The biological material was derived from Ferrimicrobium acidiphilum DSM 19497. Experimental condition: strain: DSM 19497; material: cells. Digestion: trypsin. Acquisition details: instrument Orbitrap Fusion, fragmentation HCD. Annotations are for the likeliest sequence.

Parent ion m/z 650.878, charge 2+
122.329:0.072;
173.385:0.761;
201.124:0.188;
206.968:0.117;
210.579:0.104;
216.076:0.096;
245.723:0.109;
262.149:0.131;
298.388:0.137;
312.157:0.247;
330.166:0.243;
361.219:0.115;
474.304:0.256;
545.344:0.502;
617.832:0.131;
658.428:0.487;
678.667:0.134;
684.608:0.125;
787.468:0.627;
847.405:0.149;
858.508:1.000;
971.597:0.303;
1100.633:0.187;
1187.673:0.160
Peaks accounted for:
262.149 → y2 +SR
361.219 → y3 +V
474.304 → y4 +L
545.344 → y5 +A
658.428 → y6 +L
787.468 → y7 +E
858.508 → y8 +A
971.597 → y9 +L
1100.633 → y10 +E
1187.673 → y11 +S
201.124 → b2 +LS
330.166 → b3 +E
312.157 → b3-H2O
Candidate peptides:
- LSELAELALVSR, confident, 99%
PTMs: none; Chemical formula: C57H101N15O19; Monoisotopic mass: 1299.7398 Da; Explained intensity: 70%; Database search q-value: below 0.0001; Organism: Ferrimicrobium acidiphilum; Precursor neutral mass: 1299.741 Da